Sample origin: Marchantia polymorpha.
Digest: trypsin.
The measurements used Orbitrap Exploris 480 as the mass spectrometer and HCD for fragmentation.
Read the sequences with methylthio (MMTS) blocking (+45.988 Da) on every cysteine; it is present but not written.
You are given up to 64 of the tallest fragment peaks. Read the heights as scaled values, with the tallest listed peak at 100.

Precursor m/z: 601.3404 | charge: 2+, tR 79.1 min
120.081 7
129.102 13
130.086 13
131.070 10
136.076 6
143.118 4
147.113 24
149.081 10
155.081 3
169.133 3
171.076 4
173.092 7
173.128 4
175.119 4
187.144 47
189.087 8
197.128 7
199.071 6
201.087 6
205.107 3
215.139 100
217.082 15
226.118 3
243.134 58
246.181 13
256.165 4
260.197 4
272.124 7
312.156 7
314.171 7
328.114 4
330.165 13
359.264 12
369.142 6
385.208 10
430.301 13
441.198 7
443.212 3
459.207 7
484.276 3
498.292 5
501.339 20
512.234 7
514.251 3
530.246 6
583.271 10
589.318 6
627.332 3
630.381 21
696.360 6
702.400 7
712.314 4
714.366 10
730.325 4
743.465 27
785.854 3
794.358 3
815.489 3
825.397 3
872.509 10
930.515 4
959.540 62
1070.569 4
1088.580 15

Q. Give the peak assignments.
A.
- 147.113: y1+ +K
- 246.181: y2+ +V
- 359.264: y3+ +L
- 430.301: y4+ +A
- 501.339: y5+ +A
- 630.381: y6+ +E
- 743.465: y7+ +L
- 872.509: y8+ +E
- 959.540: y9+ +S
- 1088.580: y10+ +E
- 243.134: b2+ +LE
- 330.165: b3+ +S
- 459.207: b4+ +E
- 129.102: y1-H2O+
- 130.086: y1-NH3+
- 1070.569: y10-H2O+
- 312.156: b3-H2O+
- 441.198: b4-H2O+
- 825.397: b8-H2O+
- 215.139: a2+
- 173.092: EA-CO internal
- 189.087: ES-CO internal
- 199.071: ES-H2O internal
- 201.087: EA internal
- 217.082: ES internal
- 256.165: AAL internal
- 272.124: EAA internal
- 314.171: LEA internal
- 385.208: LEAA internal
- 443.212: ELEA internal

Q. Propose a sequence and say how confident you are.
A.
1) LESELEAALVK [90%]

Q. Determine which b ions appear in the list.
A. b2, b3 and b4.

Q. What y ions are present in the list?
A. y1, y2, y3, y4, y5, y6, y7, y8, y9 and y10.

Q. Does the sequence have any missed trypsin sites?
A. No missed cleavages.

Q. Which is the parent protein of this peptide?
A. Uncharacterized protein (AXG93_3128s1140, A0A176WED1), residues 162 to 172; the same sequence is also encoded elsewhere (other genes: 1).